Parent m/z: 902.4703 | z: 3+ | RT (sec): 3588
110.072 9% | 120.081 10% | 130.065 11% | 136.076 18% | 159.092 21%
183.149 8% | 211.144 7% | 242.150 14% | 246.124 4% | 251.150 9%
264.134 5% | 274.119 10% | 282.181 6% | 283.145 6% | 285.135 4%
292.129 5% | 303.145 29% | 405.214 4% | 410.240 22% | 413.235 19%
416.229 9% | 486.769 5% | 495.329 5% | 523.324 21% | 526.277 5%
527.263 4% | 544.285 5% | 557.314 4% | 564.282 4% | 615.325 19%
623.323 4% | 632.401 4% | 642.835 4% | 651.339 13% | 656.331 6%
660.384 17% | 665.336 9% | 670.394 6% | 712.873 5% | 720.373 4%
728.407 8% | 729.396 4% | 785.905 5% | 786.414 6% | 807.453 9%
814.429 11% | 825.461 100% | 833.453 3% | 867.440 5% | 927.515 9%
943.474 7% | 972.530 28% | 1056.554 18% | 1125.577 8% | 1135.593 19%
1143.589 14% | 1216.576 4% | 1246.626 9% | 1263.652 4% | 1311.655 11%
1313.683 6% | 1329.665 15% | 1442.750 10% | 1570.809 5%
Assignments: y2 (303.145), y3 (416.229), y4 (544.285), y5 (615.325), y6 (728.407), y7 (825.461), y7²⁺ (413.235), y8 (972.530), y8²⁺ (486.769), y9 (1135.593), y10 (1263.652), b5 (564.282), b7 (814.429), b8 (927.515), b9 (1056.554), b10 (1143.589), b11 (1329.665), b11²⁺ (665.336), b12 (1442.750), b13 (1570.809), b13²⁺ (785.905), b14²⁺ (867.440), y2-H2O (285.135), y4-H2O (526.277), y4-NH3 (527.263), y4-NH3²⁺ (264.134), y10-NH3 (1246.626), b10-H2O (1125.577), b11-H2O (1311.655), b11-H2O²⁺ (656.331), b12-H2O²⁺ (712.873), int PL-CO (183.149), int PL (211.144), int LQ (242.150), int SW-CO (246.124), int LH (251.150), int SW (274.119), int PLA (282.181), int QY (292.129), int LQY (405.214), int PLAQ (410.240), int PLAQI (523.324), int PLAQIH (660.384), imm. H (110.072), imm. F (120.081), imm. Y (136.076), imm. W (159.092)
Proposed peptides:
1) IGMYVLHLESWLQYFPLAQIHF [0.99]
PTMs: none | Formula: C133H189N29O30S | Calculated mass: 2704.3876 Da | Precursor mass error: +0.5 ppm | Explained intensity: 86% | Species: Homo sapiens | Residues the ladder does not order: I1-V5, L6-H7, H21-F22

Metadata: Sample origin: Homo sapiens. The experiment used HCD for fragmentation.